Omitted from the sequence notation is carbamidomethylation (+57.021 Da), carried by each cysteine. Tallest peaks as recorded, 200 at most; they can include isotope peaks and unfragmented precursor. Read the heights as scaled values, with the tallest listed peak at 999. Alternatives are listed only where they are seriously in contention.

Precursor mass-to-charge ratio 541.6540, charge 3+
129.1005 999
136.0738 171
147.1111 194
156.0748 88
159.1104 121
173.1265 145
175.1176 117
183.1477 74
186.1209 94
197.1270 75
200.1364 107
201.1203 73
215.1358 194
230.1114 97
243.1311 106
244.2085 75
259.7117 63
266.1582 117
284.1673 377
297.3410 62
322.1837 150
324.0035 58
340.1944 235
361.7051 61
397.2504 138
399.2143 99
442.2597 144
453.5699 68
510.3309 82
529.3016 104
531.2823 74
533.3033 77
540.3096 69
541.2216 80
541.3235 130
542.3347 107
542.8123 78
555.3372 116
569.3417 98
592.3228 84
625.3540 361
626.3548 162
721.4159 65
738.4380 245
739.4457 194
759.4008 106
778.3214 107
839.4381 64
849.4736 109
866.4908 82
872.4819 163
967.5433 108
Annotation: 147.1111: y1, 284.1673: y2, 397.2504: y3, 510.3309: y4, 625.3540: y5, 738.4380: y6, 866.4908: y7, 967.5433: y8, 200.1364: b2, 442.2597: b4, 555.3372: b5, 129.1005: y1-H2O, 266.1582: y2-H2O, 721.4159: y6-NH3, 849.4736: y7-NH3, 626.3548: y5 M+1, 739.4457: y6 M+1
Interpretation: AKEIITTQIDILHK
Estimated probability: 0.99
Modifications: none
Chemical formula: C73H127N19O22
Precursor mass error: -0.1 ppm
Share of listed intensity explained: 50%
Bond coverage: 11 of 13
Order not shown by the fragments: A1-K2, E3-I4

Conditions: Organism: Arabidopsis thaliana. Proteolytic enzyme: trypsin. The instrument in this experiment was Orbitrap Exploris 480; ions were fragmented by HCD.